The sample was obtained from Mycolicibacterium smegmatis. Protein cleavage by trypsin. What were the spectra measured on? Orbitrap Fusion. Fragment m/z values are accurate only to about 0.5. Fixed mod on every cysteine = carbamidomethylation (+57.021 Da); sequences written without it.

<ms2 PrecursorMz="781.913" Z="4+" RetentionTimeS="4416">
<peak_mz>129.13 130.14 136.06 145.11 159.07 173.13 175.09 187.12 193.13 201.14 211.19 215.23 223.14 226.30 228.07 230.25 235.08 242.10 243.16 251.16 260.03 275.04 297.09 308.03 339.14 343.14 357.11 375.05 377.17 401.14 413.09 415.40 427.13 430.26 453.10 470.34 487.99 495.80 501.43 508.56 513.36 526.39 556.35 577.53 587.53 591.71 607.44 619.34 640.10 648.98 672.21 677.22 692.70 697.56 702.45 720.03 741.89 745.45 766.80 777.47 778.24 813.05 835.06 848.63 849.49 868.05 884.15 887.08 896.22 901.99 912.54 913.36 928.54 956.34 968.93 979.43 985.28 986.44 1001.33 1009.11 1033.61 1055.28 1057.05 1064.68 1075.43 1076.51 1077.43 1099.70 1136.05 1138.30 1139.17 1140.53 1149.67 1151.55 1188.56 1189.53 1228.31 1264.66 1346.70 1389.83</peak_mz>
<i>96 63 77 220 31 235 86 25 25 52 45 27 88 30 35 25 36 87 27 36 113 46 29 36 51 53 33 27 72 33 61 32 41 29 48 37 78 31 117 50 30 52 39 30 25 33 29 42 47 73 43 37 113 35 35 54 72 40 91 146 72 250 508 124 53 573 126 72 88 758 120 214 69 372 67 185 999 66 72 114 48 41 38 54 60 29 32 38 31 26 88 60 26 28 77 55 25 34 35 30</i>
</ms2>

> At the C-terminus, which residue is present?
R = arginine.

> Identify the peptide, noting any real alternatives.
TASYTVARPLQLGAAAAADRPDVQELFHR
Match probability: 99%

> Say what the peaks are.
ion	m/z
imm Y	136.06
a2+	145.11
b2+	173.13
y1+	175.09
b3-H2O+	242.10
b3+	260.03
y14++ or b17-H2O++	813.05
y23+++	835.06
y15++ or b18-H2O++	848.63
y24+++	868.05
y16++	884.15
y17++	912.54
y7+	928.54
y26+++	956.34
y27+++	985.28
y21++	1138.30
y9+	1140.53
b11+	1188.56
b11+ M+1	1189.53

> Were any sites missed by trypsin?
No, none.

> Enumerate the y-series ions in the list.
y1, y7, y9, y16, y17, y21, y23, y24, y26 and y27.

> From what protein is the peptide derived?
Polyprenyl synthetase (MSMEG_4240, A0R029), residues 205 to 233; number of other genes with the same peptide: 1.

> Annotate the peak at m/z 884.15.
Ion y16++ is the peak at m/z 884.15: the last 16 residues (AAAAADRPDVQELFHR), charge 2+.